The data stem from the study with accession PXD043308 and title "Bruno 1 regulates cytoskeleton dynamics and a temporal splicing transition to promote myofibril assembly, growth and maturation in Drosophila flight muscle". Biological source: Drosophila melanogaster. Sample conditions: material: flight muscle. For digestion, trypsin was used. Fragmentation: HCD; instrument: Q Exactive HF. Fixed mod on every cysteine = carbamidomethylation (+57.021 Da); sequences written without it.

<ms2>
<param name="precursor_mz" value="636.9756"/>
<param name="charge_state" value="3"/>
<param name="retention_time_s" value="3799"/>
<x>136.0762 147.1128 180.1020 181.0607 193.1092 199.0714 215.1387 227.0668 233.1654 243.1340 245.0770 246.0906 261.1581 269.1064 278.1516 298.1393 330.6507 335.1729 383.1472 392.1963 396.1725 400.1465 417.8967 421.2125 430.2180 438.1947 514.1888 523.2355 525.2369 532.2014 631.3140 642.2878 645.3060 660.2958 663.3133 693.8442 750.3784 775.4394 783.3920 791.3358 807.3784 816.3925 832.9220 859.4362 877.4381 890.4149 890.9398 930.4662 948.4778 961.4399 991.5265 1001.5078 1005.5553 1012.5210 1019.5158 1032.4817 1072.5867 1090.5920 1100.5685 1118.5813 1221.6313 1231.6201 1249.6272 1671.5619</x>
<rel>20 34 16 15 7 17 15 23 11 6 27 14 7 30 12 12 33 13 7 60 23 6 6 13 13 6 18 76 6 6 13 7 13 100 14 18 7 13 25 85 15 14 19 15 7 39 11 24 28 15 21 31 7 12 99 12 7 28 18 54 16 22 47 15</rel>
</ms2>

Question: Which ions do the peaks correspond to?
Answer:
- Imm-Y, 136.08
- y1, 147.11
- int IT, 215.14
- b2-H2O, 227.07
- b2, 245.08
- int MGG, 246.09
- int MH, 269.11
- y2, 278.15
- y6^2, 330.65
- y3, 335.17
- int HMGG, 383.15
- y4, 392.20
- y7^2, 396.17
- int MHM, 400.15
- b7-H2O^2, 430.22
- y5, 523.24
- b5-H2O, 645.31
- y6, 660.30
- b5, 663.31
- b12^2, 693.84
- y14^2, 783.39
- y7, 791.34
- b15-H2O^2, 807.38
- b15^2, 816.39
- y15^2, 832.92
- b7-H2O, 859.44
- b7, 877.44
- y8, 890.41
- b8-H2O, 930.47
- b8, 948.48
- y9, 961.44
- a9, 991.53
- b9-H2O, 1001.51
- b9, 1019.52
- y10, 1032.48
- a10, 1090.59
- b10-H2O, 1100.57
- b10, 1118.58
- a11, 1221.63
- b11-H2O, 1231.62
- b11, 1249.63

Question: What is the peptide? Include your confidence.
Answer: EDVYRITAAVMHMGGMK
Conf.: almost certain

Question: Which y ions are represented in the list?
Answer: y1, y2, y3, y4, y5, y6, y7, y8, y9, y10, y14 and y15.

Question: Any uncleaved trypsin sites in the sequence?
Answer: The chain stayed uncut after R5, which makes 1.